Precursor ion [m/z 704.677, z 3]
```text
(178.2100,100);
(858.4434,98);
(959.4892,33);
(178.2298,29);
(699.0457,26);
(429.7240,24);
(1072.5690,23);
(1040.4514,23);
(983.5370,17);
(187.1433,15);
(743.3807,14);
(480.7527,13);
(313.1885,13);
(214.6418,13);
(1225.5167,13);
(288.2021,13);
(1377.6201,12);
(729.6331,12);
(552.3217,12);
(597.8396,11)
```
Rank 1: LTDFGFC[+57.0215]AQITPEQSK[+114.0429]R
Match confidence: 0.60
Other contenders: none
Neutral mass: 2111.009 Da
Peaks accounted for: 858.4434 is y6, 959.4892 is y7, 429.7240 is y6^2, 1072.5690 is y8, 1040.4514 is b9, 187.1433 is a2, 743.3807 is y5-H2O, 313.1885 is internal AQI

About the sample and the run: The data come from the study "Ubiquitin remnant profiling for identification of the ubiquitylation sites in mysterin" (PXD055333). Sample origin: Homo sapiens. Proteolytic enzyme: trypsin. Acquisition details: instrument Orbitrap Fusion Lumos, fragmentation HCD.